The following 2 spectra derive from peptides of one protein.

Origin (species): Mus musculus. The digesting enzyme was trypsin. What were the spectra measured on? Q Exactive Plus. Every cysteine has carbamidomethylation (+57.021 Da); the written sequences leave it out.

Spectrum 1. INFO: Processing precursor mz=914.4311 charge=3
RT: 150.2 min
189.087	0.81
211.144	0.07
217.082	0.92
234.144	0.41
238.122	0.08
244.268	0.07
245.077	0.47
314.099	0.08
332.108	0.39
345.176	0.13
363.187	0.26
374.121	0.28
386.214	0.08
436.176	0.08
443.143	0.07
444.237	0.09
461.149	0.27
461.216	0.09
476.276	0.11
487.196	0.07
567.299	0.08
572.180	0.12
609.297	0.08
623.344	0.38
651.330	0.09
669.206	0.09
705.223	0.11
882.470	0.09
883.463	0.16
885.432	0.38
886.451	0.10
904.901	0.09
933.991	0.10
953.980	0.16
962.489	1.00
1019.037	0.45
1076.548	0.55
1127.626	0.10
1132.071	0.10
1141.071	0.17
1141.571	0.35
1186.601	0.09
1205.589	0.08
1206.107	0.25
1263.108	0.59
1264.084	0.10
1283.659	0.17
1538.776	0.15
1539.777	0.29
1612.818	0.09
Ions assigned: 189.087 a2 | 217.082 b2 | 234.144 y2 | 245.077 ED internal | 314.099 b3-H2O | 332.108 b3 | 345.176 y3-H2O | 363.187 y3 | 374.121 EDE internal | 386.214 GTAR internal | 443.143 b4-H2O | 461.149 b4 | 476.276 y4 | 572.180 b5-H2O | 623.344 y5 | 705.223 b6 | 883.463 y16 2+ | 885.432 y7 | 933.991 y17 2+ | 953.980 y18-NH3 2+ | 962.489 y18 2+ | 1019.037 y19 2+ | 1076.548 y20 2+ | 1132.071 y21-H2O 2+ | 1141.071 y21 2+ | 1141.571 y21 2+ isotope | 1186.601 y10 | 1205.589 y22 2+ | 1263.108 y23 2+ | 1283.659 y11 | 1538.776 y14
Rank 1: SEDEEDLGTARPSAPSTLFDFLESK
How sure: near certain
Other possibilities: n/a

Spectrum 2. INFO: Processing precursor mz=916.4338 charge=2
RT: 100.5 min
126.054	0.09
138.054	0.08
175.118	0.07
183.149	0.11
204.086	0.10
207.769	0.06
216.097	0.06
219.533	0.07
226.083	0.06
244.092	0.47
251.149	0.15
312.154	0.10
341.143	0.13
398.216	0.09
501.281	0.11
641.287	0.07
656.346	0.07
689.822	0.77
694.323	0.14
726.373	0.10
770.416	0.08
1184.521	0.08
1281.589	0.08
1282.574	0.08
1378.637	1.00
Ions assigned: 175.118 y1 | 216.097 a2 | 226.083 b2-H2O | 244.092 b2 | 341.143 b3 | 641.287 y10 2+ | 689.822 y11 2+ | 694.323 y5 | 1184.521 y9 | 1281.589 y10 | 1378.637 y11
Rank 1: ENPLPPEFVDYNNQR
How sure: near certain
Other possibilities: n/a

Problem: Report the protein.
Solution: Tudor domain-containing protein 3 (Tdrd3, Q91W18).

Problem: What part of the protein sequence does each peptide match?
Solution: SEDEEDLGTARPSAPSTLFDFLESK (349-373), ENPLPPEFVDYNNQR (518-532).

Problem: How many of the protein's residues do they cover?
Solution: A total of 40 of 743 residues (5%).